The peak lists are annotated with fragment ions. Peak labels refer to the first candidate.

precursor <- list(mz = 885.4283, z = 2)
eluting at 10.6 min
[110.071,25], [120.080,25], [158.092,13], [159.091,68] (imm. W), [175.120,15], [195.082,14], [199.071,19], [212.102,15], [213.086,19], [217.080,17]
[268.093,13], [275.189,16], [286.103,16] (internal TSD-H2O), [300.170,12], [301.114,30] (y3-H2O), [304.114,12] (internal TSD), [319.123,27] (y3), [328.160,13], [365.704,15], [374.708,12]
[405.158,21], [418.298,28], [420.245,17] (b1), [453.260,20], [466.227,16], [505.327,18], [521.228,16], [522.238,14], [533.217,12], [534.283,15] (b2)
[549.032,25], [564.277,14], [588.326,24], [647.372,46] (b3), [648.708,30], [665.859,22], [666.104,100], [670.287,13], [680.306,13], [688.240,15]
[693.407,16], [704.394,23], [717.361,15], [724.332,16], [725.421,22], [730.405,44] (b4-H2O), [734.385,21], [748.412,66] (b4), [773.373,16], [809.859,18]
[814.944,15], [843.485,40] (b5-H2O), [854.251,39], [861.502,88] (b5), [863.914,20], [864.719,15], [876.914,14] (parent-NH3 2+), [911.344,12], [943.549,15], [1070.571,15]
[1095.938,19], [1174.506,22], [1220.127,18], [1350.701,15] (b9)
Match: [+304.2071]-DNLTLWTSDTQGD (0.99)
Elemental formula: C69[13C]7H117N17[15N]2O29
Mass error: -1.1 ppm
Intensity explained: 34%
Bond coverage: 7 of 12
Protein: 14-3-3 protein zeta/delta (YWHAZ, P63104)
Protein positions: 223-235
Species: Homo sapiens
Precursor neutral mass: 1768.842 Da
Termini: one end was not made by the enzyme

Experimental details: Species of origin: Homo sapiens. Recorded for this sample: run type: fraction series; material: spinal cord tissue; extract: high-pH reversed-phase peptide fraction; fraction: 57. Digestion of the proteins employed trypsin. The spectra come from Orbitrap Astral, and fragmentation was by HCD.